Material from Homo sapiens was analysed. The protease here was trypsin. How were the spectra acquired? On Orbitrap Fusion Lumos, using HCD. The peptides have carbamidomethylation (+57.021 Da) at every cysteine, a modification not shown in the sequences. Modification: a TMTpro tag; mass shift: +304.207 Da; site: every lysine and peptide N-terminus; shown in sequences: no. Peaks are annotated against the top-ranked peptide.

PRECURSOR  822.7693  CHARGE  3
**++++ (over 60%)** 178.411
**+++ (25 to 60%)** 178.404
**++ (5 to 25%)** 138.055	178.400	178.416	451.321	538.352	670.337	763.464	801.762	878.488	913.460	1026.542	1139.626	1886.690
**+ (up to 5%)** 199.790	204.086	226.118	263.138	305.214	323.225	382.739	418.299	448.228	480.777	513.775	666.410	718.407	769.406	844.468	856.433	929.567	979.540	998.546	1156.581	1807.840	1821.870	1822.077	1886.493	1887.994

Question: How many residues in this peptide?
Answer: The peptide has 17 residues.

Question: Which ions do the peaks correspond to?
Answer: y_1 at 451.321, y_2 at 538.352, y_3 at 666.410, y_4 at 763.464, y_5 at 878.488, y_6 at 979.540, b_3 at 670.337, b_4 at 769.406, b_5 at 856.433, b_6 at 913.460, b_7 at 1026.542, b_8 at 1139.626, a_7 at 998.546, tag ion at 305.214

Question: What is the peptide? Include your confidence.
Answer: YSDVSGLLANYTDPQSK
Confidence: 99%